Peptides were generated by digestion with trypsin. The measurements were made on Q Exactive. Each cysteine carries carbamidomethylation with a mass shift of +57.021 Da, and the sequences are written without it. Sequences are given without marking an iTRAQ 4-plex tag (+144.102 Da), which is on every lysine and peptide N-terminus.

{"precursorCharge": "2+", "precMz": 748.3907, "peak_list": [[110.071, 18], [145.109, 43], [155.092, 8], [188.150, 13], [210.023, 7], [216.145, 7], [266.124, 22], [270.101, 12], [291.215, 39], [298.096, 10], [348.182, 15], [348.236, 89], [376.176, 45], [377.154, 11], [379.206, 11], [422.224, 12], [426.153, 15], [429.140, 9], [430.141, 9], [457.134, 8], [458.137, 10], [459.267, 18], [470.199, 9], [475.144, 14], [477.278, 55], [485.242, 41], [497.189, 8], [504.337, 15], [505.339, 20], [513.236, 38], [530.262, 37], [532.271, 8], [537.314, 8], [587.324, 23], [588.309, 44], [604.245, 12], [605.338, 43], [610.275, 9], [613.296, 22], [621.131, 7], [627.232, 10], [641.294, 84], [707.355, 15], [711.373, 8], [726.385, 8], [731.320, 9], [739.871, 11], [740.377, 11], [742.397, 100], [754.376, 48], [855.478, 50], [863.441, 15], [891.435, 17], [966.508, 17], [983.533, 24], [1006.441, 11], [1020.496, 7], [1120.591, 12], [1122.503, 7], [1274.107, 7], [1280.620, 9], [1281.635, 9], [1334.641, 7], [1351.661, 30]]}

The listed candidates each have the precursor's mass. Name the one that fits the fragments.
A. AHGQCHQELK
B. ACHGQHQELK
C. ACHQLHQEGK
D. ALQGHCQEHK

Answer: C
Counting the matched b and y ions gives 3 for A, 7 for B, 15 for C and 3 for D.

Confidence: 99%
Fragment matches:
291.22 y1 +K
348.24 y2 +G
477.28 y3 +E
605.34 y4 +Q
742.40 y5 +H
855.48 y6 +L
983.53 y7 +Q
1120.59 y8 +H
1280.62 y9 +C
216.15 b1 +A
376.18 b2 +C
513.24 b3 +H
641.29 b4 +Q
754.38 b5 +L
891.44 b6 +H
459.27 y3-H2O
587.32 y4-H2O
588.31 y4-NH3
966.51 y7-NH3
188.15 a1
348.18 a2
485.24 a3
613.30 a4
726.39 a5
863.44 a6
739.87 prec-NH3^2
266.12 internal-HQ
270.10 internal-CH-CO
298.10 internal-CH
379.21 internal-HQL
426.15 internal-CHQ
110.07 imm. H
145.11 cleaved tag
740.38 prec-NH3^2 isotope